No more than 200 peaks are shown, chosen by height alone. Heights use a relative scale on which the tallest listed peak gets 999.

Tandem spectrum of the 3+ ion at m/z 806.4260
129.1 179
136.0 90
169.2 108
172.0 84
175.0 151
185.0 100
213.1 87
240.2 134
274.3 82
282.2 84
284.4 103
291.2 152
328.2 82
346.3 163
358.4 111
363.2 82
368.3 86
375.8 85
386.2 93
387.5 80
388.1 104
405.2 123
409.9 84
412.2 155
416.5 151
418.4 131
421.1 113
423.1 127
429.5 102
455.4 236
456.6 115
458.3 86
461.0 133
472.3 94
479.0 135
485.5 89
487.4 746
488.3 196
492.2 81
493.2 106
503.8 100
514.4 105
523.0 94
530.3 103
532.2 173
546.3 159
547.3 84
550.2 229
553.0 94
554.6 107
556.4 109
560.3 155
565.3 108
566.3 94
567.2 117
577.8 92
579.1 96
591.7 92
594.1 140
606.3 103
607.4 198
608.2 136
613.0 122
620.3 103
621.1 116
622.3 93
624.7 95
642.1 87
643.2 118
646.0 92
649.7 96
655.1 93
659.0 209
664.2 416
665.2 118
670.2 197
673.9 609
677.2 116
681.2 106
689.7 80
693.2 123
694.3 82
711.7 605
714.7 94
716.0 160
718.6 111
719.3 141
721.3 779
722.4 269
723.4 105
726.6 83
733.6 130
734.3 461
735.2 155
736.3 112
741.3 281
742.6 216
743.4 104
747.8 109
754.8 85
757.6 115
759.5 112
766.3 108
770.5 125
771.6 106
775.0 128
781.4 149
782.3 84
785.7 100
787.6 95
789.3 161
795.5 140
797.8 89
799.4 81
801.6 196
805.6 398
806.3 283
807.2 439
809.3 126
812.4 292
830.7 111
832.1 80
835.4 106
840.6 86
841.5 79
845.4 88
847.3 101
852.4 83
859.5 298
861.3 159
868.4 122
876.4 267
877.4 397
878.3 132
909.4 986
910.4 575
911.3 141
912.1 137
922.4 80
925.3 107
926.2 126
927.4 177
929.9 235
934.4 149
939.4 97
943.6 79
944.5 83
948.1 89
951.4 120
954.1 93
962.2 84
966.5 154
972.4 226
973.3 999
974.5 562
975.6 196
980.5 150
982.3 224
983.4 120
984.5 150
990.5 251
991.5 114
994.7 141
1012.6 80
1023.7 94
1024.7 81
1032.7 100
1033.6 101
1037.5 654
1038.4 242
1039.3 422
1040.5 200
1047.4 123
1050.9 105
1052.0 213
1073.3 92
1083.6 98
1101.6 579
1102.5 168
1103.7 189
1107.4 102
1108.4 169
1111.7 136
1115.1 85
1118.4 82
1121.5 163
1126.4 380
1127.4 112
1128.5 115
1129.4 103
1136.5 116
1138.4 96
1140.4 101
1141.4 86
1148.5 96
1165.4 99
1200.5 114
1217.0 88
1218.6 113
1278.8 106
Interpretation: EKSNFSLAILNVGAPAAGM[+15.9949]NAAVR
Match confidence: 0.99
Monoisotopic mass: 2416.2533 Da; Explained intensity: 17%; Bonds covered: 10 of 23; Observed mass: 2416.256 Da
Fragment annotation: 487.4 (y10 2+); 530.3 (y5); 606.3 (b5); 659.0 (b12 2+); 734.3 (y7); 735.2 (y7 isotope); 876.4 (y9); 877.4 (b8); 878.3 (b8 isotope); 944.5 (b19 2+); 973.3 (y10); 974.5 (y10 isotope); 990.5 (b9); 991.5 (b9 isotope); 1101.6 (y12); 1102.5 (y12 isotope); 1103.7 (b10); 1200.5 (y13)

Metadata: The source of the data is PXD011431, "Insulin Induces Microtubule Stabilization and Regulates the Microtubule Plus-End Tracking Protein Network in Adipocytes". Species listed for the study: Rattus norvegicus and Mus musculus. The fragment scans are low resolution (about ±0.5 m/z).